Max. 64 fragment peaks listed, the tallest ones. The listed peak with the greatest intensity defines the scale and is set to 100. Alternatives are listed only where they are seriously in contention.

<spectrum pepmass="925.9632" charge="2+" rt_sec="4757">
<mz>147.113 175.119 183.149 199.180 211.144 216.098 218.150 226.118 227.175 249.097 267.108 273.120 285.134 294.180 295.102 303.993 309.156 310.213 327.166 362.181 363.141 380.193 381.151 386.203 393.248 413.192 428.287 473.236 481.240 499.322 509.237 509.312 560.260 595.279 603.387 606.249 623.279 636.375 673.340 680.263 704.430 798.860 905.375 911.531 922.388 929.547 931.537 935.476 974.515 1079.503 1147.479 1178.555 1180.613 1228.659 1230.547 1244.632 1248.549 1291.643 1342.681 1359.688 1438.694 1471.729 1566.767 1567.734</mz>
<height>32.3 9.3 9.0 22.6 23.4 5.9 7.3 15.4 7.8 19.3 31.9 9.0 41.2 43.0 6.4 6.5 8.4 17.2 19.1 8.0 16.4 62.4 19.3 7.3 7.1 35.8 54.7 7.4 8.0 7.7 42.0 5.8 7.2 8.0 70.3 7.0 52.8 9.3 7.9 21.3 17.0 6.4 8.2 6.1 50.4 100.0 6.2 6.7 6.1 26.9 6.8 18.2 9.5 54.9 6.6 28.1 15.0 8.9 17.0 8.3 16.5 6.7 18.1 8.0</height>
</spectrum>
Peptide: LEHENPSDPQTPLVFK
ID confidence: 0.99
Could also be: nothing close
Modified residues: none
Cleavages seen: 9 of 15
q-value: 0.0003
Measured neutral mass: 1849.912 Da
Residues the ladder does not order: L1-H3, P6-D8, P9-Q10, P12-L13
Fragment annotation: 929.547: y8 | 603.387: y5 | 380.193: b3 | 1228.659: y11 | 623.279: b5 | 922.388: b8 | 294.180: y2 | 509.237: b4 | 147.113: y1 | 267.108: int EH | 211.144: int PL | 249.097: int EH-H2O | 381.151: int HEN | 327.166: int PQT | 310.213: int PLV | 704.430: y6 | 1342.681: y12 | 363.141: int HEN-H2O | 226.118: int PQ | 1248.549: b11 | 636.375: int PQTPLV | 183.149: int PL-CO | 309.156: int PQT-H2O | 905.375: b8-NH3 | 481.240: a4 | 595.279: a5 | 362.181: b3-H2O | 393.248: y3 | 606.249: b5-NH3 | 1471.729: y13 | 1230.547: b11-H2O | 911.531: y8-H2O

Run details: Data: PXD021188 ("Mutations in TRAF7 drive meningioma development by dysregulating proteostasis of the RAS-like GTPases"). The sample comes from Homo sapiens. Tryptic digests of meningeal cells; about 3 µg peptides on an Ultimate 3000 RSLCnano with in-house C18 column and 140 min gradient, coupled to a Q Exactive HF; data-dependent top-16 acquisition, positive mode, HCD. The digest was prepared with trypsin. Spectrometer: Q Exactive HF.